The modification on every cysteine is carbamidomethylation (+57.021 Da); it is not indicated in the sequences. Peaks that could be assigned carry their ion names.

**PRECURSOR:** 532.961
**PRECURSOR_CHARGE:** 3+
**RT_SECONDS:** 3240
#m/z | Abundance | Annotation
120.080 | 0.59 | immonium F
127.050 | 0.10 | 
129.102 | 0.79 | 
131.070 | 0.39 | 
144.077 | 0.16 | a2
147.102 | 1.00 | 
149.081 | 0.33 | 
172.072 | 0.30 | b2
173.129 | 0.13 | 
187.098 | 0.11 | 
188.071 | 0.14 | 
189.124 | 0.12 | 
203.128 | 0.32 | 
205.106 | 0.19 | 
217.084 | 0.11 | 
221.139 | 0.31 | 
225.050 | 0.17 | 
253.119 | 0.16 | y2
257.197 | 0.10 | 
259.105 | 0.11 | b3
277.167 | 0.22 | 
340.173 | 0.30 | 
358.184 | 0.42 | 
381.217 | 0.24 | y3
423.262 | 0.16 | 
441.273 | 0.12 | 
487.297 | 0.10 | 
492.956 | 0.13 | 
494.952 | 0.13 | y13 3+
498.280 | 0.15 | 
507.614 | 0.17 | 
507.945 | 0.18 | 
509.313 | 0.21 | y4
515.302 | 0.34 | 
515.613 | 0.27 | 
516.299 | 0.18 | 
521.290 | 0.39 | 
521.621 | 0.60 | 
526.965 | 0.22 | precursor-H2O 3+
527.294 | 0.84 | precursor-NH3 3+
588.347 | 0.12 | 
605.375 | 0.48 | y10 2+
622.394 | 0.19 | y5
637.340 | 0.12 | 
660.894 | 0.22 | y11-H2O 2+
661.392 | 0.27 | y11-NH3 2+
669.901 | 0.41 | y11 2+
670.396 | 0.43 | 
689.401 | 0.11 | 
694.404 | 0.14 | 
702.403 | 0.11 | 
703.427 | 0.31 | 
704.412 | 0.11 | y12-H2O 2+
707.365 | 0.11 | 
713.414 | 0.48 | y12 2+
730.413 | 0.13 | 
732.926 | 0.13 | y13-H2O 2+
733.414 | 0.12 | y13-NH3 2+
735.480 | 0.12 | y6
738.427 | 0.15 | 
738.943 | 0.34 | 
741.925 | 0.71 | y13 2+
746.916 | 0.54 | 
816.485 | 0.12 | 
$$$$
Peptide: NGSEFAQKLLKKFS
Estimated confidence: 99%
PTMs: none | Formula: C73H117N19O21 | Calculated mass: 1595.8671 Da | Bonds covered: 9 of 13 | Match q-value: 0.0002 | Protein match: Extracellular glycoprotein lacritin (LACRT, Q9GZZ8)

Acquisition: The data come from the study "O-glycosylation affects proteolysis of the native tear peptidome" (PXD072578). Derived from Homo sapiens. Sample conditions: material: tear fluid; extract: endogenous peptides (10 kDa filtrate). Enzyme: none (no digestion step). The instrument in this experiment was Orbitrap Eclipse; ions were fragmented by HCD.